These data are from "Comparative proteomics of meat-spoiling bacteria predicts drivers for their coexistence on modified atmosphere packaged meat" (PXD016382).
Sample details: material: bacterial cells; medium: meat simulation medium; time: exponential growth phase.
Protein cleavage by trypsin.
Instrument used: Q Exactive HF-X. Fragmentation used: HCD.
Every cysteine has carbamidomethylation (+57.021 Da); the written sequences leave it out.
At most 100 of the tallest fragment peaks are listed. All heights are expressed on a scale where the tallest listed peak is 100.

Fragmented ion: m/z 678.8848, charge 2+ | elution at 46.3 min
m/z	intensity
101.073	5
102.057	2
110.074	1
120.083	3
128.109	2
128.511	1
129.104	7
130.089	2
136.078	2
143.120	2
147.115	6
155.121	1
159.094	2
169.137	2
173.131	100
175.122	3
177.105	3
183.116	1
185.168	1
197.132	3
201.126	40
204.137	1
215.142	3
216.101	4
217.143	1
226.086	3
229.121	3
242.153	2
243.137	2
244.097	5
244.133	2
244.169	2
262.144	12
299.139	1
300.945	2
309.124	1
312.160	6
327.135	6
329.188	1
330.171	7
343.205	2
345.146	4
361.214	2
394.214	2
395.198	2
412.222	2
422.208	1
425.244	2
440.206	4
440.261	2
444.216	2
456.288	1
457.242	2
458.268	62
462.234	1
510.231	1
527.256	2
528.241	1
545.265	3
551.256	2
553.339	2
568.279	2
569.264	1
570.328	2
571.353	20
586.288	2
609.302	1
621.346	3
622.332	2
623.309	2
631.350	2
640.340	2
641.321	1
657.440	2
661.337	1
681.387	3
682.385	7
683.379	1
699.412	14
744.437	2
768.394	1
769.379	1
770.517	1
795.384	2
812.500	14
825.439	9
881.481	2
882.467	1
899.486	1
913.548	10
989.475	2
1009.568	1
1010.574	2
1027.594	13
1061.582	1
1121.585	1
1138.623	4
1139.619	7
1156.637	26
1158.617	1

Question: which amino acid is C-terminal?
K (lysine).

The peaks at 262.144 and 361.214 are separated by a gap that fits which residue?
The residue mass of valine (V) is 99.068, which matches the gap of 99.070.

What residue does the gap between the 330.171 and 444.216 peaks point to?
The gap equals 114.045 and corresponds to asparagine (N), which has a residue mass of 114.043.

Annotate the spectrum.
147.12 [y1], 262.14 [y2], 361.21 [y3], 458.27 [y4], 571.35 [y5], 699.41 [y6], 812.50 [y7], 913.55 [y8], 1027.59 [y9], 1156.64 [y10], 201.13 [b2], 330.17 [b3], 444.22 [b4], 545.27 [b5], 129.10 [y1-H2O], 130.09 [y1-NH3], 244.13 [y2-H2O], 343.21 [y3-H2O], 440.26 [y4-H2O], 553.34 [y5-H2O], 682.39 [y6-NH3], 1010.57 [y9-NH3], 1138.62 [y10-H2O], 1139.62 [y10-NH3], 183.12 [b2-H2O], 312.16 [b3-H2O], 527.26 [b5-H2O], 528.24 [b5-NH3], 640.34 [b6-H2O], 641.32 [b6-NH3], 768.39 [b7-H2O], 769.38 [b7-NH3], 881.48 [b8-H2O], 882.47 [b8-NH3], 173.13 [a2], 169.14 [int. PV-CO], 197.13 [int. PV], 215.14 [int. TL], 216.10 [int. NT], 226.09 [int. EN-H2O], 229.12 [int. VE], 242.15 [int. LQ], 244.10 [int. EN], 327.14 [int. ENT-H2O], 329.19 [int. NTL], 345.15 [int. ENT], 425.24 [int. LPVD], 456.29 [int. TLQL], 101.07 [Q immonium], 102.06 [E immonium]

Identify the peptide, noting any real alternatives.
TVENTLQLPVDK
Estimated confidence: 99%

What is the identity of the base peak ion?
Identity of m/z 173.131: a2 - the first 2 residues (TV), charge 1+, minus CO.

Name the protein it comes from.
LytR family transcriptional regulator (CNY62_07020, A0A1D2LB03, Brochothrix thermosphacta), residues 152 to 163 (other genes whose proteins hold it: 1).

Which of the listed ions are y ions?
y1, y2, y3, y4, y5, y6, y7, y8, y9 and y10.

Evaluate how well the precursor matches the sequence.
Theory gives m/z 678.8721; the error is then +18.7 ppm.